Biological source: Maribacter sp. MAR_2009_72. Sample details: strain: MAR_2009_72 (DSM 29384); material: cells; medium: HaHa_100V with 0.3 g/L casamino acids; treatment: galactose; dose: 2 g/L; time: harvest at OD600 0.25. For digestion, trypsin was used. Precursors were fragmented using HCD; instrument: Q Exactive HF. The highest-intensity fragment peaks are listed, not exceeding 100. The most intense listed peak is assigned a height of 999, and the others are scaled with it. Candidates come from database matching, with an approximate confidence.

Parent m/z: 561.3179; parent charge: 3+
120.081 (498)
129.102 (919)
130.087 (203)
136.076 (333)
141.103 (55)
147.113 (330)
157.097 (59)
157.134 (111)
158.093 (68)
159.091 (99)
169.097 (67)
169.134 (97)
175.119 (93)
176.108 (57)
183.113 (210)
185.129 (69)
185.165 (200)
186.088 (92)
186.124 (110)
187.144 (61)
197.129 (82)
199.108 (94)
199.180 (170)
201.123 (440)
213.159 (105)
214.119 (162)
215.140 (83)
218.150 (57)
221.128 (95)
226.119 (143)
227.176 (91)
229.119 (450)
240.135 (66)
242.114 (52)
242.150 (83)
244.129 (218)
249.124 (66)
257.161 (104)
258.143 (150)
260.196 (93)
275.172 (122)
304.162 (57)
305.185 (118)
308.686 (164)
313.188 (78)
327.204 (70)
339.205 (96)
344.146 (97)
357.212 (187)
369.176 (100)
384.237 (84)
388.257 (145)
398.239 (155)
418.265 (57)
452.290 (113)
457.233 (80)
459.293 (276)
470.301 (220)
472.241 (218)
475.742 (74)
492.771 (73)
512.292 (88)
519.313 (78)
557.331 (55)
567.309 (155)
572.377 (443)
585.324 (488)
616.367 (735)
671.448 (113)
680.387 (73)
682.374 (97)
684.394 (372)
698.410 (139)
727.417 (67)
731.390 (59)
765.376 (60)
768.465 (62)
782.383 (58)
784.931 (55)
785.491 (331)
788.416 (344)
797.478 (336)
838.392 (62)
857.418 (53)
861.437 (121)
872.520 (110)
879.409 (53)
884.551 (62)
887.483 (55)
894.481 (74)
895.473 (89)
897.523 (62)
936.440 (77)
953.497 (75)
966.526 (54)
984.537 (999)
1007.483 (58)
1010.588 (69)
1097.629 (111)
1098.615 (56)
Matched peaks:
mz,ion
129.102,y1-H2O
130.087,y1-NH3
147.113,y1
201.123,a2
218.150,y2
229.119,b2
305.185,y3
308.686,y6²⁺
344.146,int(DLD)
357.212,int(LDK)
369.176,int(PVGD)
398.239,b7²⁺
418.265,y4
457.233,b4
470.301,int(LDKL)
472.241,int(DLDK)
492.771,y10²⁺
519.313,y5
557.331,a5
567.309,b5-H2O
585.324,b5
616.367,y6
698.410,b6
727.417,y14²⁺
731.390,y7
784.931,y15²⁺
788.416,y8
887.483,y9
966.526,y10-H2O
984.537,y10
1097.629,y11
Hits:
1) IDLDKLPVGDPTLSAK [very high]
Molecular formula: C75H128N18O25
Matched intensity: 47%
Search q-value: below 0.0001
Precursor neutral mass: 1680.932 Da
Order not shown by the fragments: L3-D4
Probably mixed in: IVKDVEIVNVLAIQK, 3+, precursor 561.01. Ions: b2 213.159, y2 275.172, y3 388.257, y4 459.293, y5 572.377, y6 671.448, b6 684.394, y7 785.491, b7 797.478, y8 884.551, b9 1010.588